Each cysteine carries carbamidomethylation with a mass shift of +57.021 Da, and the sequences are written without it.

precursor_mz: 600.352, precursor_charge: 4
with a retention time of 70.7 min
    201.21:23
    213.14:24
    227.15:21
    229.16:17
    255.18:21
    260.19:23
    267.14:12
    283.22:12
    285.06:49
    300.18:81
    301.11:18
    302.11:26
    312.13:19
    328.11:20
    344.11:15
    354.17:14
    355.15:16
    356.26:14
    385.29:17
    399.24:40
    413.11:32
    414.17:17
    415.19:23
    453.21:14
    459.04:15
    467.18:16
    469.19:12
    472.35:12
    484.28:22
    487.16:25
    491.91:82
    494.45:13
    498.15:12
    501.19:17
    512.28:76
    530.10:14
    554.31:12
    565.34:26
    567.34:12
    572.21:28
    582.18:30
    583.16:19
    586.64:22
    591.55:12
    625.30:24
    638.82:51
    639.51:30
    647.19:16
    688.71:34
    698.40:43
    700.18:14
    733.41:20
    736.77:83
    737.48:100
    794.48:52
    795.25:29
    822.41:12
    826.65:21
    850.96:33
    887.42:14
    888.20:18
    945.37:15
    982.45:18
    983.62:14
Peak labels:
  260.19 y2
  472.35 y4
  698.40 y6
  826.65 y7
  982.45 y9
  565.34 y10++
  638.82 y11++
  688.71 y12++
  736.77 y13++
  794.48 y14++
  887.42 y15++
  300.18 b3
  413.11 b4
  512.28 b5
  625.30 b6
  850.96 b15++
  484.28 a5
  491.91 y13+++ or y9++
  983.62 y9 isotope
Call: LADLVLWDPVFFGVKPELVLK - confident
Mods: none; Monoisotopic mass: 2397.3712 Da; Matched intensity: 44%; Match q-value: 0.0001; Taxon: Bacillus subtilis; Measured neutral mass: 2397.379 Da

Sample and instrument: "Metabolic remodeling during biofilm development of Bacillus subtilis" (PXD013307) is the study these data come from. Species sampled: Bacillus subtilis subsp. subtilis NCIB 3610 = ATCC 6051 = DSM 10. Sample conditions: strain: NCIB 3610; material: pellicle biofilm cells; time: 32 h. The peptides result from digestion with trypsin. Which fragmentation method? HCD. Fragment m/z values are accurate only to about 0.5.